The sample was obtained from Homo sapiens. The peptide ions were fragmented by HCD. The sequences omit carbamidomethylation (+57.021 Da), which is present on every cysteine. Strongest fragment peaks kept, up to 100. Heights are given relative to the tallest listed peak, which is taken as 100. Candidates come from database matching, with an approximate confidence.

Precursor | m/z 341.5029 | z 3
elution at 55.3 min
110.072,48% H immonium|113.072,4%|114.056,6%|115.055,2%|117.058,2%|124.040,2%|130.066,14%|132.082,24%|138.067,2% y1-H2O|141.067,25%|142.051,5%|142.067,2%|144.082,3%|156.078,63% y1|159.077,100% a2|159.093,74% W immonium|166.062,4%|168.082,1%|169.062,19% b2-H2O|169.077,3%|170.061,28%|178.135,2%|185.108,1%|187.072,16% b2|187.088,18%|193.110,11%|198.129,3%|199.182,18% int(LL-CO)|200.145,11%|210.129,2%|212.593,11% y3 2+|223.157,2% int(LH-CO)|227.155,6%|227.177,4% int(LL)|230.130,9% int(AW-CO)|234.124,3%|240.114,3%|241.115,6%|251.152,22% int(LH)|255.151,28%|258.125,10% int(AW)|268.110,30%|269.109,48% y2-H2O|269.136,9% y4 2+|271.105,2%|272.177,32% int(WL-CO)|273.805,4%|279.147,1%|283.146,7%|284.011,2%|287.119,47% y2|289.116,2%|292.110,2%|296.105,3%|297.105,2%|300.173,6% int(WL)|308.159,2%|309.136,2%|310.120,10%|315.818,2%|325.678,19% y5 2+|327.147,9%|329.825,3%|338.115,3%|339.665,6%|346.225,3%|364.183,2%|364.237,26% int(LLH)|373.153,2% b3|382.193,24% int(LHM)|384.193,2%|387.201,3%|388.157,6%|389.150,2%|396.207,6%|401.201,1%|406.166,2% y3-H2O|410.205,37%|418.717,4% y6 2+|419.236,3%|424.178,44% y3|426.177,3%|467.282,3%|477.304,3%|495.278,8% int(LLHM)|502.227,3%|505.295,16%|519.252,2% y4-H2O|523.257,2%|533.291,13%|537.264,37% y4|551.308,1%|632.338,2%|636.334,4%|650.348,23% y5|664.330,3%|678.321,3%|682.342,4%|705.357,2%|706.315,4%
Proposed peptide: DAWLLHMH
Certainty: 0.99
Competing matches: -
Chemical formula: C47H67N13O11S | Monoisotopic mass: 1021.4804 Da | Matched intensity: 62% | Backbone bonds with an ion: 6 of 7